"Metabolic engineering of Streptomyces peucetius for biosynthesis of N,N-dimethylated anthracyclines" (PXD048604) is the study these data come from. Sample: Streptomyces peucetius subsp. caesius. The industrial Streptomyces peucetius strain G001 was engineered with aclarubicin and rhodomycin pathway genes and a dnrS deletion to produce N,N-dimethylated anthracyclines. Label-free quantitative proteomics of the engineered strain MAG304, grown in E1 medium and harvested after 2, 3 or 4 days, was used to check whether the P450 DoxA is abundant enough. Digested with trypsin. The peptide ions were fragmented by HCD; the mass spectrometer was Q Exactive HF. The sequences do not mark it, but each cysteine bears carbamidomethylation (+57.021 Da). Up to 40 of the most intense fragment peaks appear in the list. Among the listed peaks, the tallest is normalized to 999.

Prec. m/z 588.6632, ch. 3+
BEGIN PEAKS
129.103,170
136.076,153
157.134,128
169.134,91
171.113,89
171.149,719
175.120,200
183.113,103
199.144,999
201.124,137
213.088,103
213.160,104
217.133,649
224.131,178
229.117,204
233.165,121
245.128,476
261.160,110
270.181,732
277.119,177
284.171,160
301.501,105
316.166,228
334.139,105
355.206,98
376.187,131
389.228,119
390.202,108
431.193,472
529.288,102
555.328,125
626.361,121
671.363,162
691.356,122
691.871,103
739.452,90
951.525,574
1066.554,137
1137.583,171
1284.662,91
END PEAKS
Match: VVALPFADPDLASLAHK (confidence 99%)
PTMs: none | Intensity explained: 77% | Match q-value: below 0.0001 | Precursor neutral mass: 1762.968 Da
Identified fragments: 284.17: y2 | 355.21: y3 | 555.33: y5 | 626.36: y6 | 739.45: y7 | 951.53: y9 | 1066.55: y10 | 1137.58: y11 | 1284.66: y12 | 691.36: y13++ | 199.14: b2 | 270.18: b3 | 129.10: y1-H2O | 171.15: a2 | 171.11: int. VA | 183.11: int. SL-H2O | 201.12: int. SL | 213.09: int. DP | 217.13: int. PF-CO | 229.12: int. DL | 245.13: int. PF | 316.17: int. PFA | 334.14: int. FAD | 431.19: int. PFAD